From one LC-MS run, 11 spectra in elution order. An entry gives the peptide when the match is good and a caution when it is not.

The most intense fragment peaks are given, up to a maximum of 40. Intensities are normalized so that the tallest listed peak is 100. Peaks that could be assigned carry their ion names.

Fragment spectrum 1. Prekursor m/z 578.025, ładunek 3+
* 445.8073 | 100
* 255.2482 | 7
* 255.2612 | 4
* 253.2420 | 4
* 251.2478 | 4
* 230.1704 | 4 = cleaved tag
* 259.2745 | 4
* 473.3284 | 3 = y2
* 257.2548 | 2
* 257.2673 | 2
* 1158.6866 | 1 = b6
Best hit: [TMT6plex]-K[TMT6plex]QIESNTPK[TMT6plex]
Probability: 0.90
Calculated monoisotopic mass: 1731.0499 Da; Measured neutral mass: 1731.053 Da

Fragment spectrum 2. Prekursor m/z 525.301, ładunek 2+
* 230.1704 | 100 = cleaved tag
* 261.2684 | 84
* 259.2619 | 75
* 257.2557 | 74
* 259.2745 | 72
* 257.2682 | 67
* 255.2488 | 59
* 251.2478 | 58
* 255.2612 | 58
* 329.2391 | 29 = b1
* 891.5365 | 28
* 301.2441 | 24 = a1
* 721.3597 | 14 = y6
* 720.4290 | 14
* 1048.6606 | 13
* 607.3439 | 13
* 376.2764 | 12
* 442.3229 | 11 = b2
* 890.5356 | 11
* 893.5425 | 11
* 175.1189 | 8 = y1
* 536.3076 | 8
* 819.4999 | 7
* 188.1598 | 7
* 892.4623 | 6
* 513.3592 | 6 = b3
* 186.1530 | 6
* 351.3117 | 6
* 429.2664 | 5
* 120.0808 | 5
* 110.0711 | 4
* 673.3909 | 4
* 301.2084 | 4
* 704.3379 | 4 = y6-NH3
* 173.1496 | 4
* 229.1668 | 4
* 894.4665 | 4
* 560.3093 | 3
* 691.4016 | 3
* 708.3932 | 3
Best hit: [TMT6plex]-VIASQM[Oxidation]R
Probability: 0.55
Lower-ranked matches: [TMT6plex]-VPTNSFR (confidence 0.05); none of these (confidence 0.40)
Measured neutral mass: 1048.587 Da

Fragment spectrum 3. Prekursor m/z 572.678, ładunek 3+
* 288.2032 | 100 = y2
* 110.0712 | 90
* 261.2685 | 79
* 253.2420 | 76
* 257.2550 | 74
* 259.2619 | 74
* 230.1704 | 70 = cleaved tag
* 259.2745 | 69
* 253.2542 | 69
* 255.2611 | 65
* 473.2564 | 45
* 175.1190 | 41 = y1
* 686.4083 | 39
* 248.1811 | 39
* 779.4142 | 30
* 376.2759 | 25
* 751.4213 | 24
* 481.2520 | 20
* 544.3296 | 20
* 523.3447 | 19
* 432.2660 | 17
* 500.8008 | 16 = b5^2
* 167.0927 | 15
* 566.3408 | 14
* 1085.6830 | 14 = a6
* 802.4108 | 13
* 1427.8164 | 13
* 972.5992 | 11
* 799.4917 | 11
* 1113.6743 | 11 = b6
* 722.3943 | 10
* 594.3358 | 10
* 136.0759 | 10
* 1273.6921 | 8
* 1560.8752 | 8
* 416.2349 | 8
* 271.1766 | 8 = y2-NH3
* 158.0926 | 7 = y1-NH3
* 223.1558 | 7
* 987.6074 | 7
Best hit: [TMT6plex]-GK[TMT6plex]QNNLLSDIR
Probability: 0.90
Calculated monoisotopic mass: 1715.0096 Da; Measured neutral mass: 1715.012 Da

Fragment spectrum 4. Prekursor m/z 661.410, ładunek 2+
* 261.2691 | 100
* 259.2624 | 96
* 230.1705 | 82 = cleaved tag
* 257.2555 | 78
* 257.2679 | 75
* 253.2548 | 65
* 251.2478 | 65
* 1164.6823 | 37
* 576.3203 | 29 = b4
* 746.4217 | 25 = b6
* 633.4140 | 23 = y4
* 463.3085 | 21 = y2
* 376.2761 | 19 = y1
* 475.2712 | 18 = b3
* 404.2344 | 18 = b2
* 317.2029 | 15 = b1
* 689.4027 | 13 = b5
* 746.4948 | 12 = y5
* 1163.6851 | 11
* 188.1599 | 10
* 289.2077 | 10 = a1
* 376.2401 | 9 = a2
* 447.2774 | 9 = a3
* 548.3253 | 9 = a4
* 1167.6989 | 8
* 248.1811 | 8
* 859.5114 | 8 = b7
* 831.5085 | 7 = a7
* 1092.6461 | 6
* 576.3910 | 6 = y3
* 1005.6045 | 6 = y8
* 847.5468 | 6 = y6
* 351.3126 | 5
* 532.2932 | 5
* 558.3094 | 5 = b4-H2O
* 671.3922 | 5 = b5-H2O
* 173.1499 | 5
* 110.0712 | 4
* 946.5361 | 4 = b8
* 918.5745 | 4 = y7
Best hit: [TMT6plex]-SSATLGLSK[TMT6plex]
Probability: 0.99
Calculated monoisotopic mass: 1320.8019 Da; Measured neutral mass: 1320.805 Da

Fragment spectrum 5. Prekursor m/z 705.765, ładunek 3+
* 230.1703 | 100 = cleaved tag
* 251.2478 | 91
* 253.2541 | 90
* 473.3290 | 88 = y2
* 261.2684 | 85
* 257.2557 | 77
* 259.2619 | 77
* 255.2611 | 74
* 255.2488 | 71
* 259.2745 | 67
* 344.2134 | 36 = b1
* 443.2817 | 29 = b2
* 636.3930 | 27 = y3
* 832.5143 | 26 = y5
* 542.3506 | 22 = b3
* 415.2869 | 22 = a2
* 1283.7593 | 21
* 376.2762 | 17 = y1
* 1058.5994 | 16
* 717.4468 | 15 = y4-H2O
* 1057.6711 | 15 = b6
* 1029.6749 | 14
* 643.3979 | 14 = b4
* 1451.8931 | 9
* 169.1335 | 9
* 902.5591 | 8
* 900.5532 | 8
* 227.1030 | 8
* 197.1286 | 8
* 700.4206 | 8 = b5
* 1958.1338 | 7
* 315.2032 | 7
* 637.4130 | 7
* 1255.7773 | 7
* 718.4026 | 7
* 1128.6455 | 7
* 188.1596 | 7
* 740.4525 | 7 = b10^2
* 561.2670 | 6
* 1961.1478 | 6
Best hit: [TMT6plex]-NVVTGK[TMT6plex]PEPVYPK[TMT6plex]
Probability: 0.99
Calculated monoisotopic mass: 2114.2708 Da; Measured neutral mass: 2114.273 Da

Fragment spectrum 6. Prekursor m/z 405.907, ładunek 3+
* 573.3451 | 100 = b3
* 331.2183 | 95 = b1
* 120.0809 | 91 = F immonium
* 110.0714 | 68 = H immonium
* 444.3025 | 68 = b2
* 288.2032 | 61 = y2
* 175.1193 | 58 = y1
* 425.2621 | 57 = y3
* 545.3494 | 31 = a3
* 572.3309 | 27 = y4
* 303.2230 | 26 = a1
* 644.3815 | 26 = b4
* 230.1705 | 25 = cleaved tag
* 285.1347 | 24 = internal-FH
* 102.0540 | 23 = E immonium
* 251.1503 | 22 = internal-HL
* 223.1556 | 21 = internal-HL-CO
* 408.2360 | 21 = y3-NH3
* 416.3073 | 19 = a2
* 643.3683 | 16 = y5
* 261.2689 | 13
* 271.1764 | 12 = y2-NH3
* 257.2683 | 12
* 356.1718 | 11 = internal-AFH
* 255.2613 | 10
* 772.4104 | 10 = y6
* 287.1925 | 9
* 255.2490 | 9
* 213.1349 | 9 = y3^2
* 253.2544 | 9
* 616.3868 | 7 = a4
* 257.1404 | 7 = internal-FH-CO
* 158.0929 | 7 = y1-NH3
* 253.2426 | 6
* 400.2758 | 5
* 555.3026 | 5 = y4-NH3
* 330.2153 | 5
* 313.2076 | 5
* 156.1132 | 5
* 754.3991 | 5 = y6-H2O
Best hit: [TMT6plex]-TLEAFHLR
Probability: 0.99
Calculated monoisotopic mass: 1214.6974 Da; Measured neutral mass: 1214.699 Da

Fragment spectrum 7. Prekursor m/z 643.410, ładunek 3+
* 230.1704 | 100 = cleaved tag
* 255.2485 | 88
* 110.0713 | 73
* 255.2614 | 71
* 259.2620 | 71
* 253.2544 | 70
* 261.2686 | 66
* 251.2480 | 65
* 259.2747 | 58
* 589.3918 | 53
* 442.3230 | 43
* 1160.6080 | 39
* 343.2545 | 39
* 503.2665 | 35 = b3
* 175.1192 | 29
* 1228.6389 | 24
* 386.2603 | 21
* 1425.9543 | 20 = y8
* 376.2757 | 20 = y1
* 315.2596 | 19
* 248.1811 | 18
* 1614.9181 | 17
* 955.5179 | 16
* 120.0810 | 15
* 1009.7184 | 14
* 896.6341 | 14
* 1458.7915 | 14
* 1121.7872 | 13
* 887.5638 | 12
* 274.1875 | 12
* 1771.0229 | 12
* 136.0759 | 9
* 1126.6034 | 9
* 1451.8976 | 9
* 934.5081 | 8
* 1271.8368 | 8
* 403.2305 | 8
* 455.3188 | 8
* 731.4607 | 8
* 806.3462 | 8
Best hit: [TMT6plex]-SADPK[TMT6plex]IQQLIK[TMT6plex]
Probability: 0.45
Lower-ranked matches: none of these (confidence 0.55)
Measured neutral mass: 1927.208 Da

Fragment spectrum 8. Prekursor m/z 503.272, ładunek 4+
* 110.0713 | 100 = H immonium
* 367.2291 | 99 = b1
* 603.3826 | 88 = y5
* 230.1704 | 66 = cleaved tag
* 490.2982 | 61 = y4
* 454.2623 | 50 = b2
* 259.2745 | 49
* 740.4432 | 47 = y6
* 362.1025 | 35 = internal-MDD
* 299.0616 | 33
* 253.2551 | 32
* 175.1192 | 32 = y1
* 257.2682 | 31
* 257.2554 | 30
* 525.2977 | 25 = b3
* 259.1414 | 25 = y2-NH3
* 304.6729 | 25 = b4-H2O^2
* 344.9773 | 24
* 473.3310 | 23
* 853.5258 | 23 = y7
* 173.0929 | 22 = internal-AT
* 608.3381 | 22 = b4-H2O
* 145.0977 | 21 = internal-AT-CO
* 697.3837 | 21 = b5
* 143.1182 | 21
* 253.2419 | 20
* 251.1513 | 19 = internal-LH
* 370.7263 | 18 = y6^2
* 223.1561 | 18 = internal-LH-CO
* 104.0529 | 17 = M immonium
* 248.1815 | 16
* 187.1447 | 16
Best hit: [TMT6plex]-HSATAVMDDLHITLTR
Probability: 0.99
Calculated monoisotopic mass: 2009.0567 Da; Measured neutral mass: 2009.059 Da

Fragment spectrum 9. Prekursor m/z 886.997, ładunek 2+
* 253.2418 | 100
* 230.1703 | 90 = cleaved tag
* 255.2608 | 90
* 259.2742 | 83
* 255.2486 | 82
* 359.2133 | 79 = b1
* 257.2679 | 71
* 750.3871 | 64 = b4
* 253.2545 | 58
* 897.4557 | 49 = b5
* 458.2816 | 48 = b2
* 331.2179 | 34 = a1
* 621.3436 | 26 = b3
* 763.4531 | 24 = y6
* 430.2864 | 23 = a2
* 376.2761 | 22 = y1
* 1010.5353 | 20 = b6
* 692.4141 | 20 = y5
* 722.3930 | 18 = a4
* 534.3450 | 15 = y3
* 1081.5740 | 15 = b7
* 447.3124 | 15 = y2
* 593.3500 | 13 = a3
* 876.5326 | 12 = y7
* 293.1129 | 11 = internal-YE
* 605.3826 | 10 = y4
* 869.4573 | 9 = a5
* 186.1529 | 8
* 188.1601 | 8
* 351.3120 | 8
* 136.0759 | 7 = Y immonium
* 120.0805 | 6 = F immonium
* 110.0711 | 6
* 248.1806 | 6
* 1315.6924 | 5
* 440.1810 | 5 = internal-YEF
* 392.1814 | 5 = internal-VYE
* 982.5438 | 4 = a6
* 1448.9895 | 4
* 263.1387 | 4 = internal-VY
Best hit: [TMT6plex]-EVYEFLASASAK[TMT6plex]
Probability: 0.99
Calculated monoisotopic mass: 1771.9762 Da; Measured neutral mass: 1771.979 Da

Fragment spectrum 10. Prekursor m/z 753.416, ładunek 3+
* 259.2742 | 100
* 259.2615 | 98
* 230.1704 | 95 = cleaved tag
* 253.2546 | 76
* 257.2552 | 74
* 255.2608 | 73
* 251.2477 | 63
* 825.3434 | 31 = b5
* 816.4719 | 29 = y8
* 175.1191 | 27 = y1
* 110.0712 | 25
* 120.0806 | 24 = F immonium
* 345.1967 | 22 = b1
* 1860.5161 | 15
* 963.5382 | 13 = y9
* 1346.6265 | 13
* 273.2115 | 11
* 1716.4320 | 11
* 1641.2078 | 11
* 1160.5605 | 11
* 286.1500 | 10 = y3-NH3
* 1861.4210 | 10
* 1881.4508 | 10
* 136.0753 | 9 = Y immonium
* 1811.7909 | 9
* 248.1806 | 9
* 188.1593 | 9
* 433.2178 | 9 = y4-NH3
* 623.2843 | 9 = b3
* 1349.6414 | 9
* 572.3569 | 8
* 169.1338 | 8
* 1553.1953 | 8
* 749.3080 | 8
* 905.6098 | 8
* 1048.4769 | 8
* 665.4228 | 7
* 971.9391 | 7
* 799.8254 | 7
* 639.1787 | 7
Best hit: [TMT6plex]-DYDSDK[TMT6plex]LFPVLGFGAR
Probability: 0.90
Calculated monoisotopic mass: 2257.2149 Da; Measured neutral mass: 2257.226 Da

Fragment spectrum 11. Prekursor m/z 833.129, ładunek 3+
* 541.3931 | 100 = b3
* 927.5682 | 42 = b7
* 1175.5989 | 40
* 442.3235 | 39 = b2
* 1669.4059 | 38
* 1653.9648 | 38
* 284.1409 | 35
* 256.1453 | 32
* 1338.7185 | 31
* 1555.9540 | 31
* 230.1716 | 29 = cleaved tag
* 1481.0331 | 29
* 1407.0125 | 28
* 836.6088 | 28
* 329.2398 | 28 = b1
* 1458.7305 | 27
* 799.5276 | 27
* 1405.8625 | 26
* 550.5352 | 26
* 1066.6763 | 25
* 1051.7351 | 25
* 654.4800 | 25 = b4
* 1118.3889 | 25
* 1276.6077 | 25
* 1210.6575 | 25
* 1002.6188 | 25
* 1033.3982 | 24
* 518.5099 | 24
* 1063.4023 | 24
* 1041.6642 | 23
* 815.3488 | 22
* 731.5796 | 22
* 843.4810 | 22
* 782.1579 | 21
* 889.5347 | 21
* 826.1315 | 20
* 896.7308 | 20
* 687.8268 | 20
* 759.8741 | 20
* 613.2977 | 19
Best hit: [TMT6plex]-VLVIGSEIPWVEAC[Carbamidomethyl]VLEAGAR
Probability: 0.90
Calculated monoisotopic mass: 2496.3613 Da; Measured neutral mass: 2496.365 Da

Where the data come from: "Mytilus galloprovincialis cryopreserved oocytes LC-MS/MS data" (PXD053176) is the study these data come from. Biological source: Mytilus galloprovincialis. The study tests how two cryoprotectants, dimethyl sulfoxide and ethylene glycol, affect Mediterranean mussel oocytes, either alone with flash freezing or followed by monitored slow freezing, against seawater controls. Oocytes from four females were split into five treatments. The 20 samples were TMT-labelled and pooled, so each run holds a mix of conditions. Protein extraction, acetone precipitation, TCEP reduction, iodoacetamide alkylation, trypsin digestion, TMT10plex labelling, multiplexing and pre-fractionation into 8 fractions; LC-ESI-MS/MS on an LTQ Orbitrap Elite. Sample details: material: oocytes; multiplexed conditions: seawater control, DMSO 1.5 M, ethylene glycol 1.5 M, each cryoprotectant with flash freezing or monitored slow freezing; fraction: 6. Proteins were digested with trypsin. For these measurements the instrument was LTQ Orbitrap Elite.